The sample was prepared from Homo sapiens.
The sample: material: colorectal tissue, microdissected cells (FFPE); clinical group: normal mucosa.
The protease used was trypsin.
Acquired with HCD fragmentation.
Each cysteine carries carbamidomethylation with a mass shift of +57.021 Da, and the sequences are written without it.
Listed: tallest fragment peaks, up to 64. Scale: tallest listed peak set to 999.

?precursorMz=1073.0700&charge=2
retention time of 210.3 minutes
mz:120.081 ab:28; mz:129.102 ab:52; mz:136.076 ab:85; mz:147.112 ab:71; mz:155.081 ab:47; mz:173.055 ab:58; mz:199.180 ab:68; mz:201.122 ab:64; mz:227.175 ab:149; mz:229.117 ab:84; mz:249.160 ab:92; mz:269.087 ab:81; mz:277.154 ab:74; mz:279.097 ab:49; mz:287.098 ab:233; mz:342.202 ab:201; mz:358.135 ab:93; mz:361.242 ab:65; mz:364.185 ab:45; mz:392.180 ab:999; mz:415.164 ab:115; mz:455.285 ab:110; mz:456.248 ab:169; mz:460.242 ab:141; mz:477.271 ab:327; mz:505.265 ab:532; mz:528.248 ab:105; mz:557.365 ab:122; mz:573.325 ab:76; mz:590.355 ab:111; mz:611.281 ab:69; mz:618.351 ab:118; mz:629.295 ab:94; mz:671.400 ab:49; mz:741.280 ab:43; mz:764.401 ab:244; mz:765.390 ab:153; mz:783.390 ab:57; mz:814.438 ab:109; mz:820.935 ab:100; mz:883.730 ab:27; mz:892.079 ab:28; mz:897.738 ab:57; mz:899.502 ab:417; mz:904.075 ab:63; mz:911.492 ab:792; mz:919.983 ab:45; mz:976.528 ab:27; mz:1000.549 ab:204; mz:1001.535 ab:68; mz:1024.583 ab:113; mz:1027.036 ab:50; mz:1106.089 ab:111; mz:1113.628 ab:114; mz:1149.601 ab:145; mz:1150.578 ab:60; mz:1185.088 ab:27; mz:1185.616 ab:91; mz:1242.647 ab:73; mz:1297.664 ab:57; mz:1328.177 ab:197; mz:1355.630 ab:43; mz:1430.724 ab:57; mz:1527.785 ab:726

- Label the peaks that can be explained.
  147.112 y1+ +K, 361.242 y3+ +TL, 557.365 y5+ +PV, 671.400 y6+ +N, 899.502 y8+ +PM, 1000.549 y9+ +T, 1113.628 y10+ +L, 1430.724 y13+ +GME, 1527.785 y14+ +P, 764.401 y14++, 820.935 y15++ +L, 277.154 b2+ +LY, 392.180 b3+ +D, 505.265 b4+ +I, 618.351 b5+ +L, 129.102 y1-H2O+, 249.160 a2+, 364.185 a3+, 477.271 a4+, 590.355 a5+, 155.081 internal PG, 199.180 internal IL-CO, 201.122 internal VT, 227.175 internal IL, 229.117 internal DI, 279.097 internal YD, 342.202 internal DIL, 415.164 internal PGME, 528.248 internal PGMEL, 629.295 internal PGMELT, 136.076 immonium Y

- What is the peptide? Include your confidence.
    LYDILPGMELTPMNPVTLK: 0.99

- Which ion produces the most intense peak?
  m/z 392.180: b3+, the first 3 residues (LYD), charge 1+.

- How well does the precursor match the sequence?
  Calculated m/z 1073.0703 implies an error of -0.3 ppm.